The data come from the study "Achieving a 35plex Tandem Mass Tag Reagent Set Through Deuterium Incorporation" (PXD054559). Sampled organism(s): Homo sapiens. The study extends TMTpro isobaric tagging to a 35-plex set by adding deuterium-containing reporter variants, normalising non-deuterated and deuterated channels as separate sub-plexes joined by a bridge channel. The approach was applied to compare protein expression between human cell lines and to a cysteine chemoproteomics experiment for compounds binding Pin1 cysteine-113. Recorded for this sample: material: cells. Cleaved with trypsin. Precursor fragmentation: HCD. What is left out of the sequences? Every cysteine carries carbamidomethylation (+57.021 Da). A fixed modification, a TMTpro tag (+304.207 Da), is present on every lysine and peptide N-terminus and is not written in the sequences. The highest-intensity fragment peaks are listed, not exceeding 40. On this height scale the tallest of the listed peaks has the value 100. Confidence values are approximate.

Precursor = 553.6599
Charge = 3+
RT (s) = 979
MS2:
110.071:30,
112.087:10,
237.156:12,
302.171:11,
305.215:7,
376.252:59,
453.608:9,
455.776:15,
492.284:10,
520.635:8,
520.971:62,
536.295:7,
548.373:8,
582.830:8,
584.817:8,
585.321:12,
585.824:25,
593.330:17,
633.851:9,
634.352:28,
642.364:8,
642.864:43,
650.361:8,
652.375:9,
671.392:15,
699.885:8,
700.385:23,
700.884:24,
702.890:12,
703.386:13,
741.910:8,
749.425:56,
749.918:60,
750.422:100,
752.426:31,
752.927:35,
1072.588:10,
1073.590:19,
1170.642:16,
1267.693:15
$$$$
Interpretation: APPPSRPPPRPSV (0.90)
Mods: only the fixed ones
Elemental formula: C69[13C]7H124N20[15N]2O19
Backbone bonds with an ion: 4 of 12
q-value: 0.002
Source protein: Anthrax toxin receptor 1 (ANTXR1, Q9H6X2)
Position in protein: 552-564
Organism: Homo sapiens
Assignments: 112.087: imm R-NH3, 302.171: y3, 305.215: cleaved tag, 376.252: b1, 455.776: b6^2, 585.321: y11-NH3^2, 633.851: y12-NH3^2, 642.364: y12^2, 652.375: y6, 749.425: y7, 1072.588: y10-NH3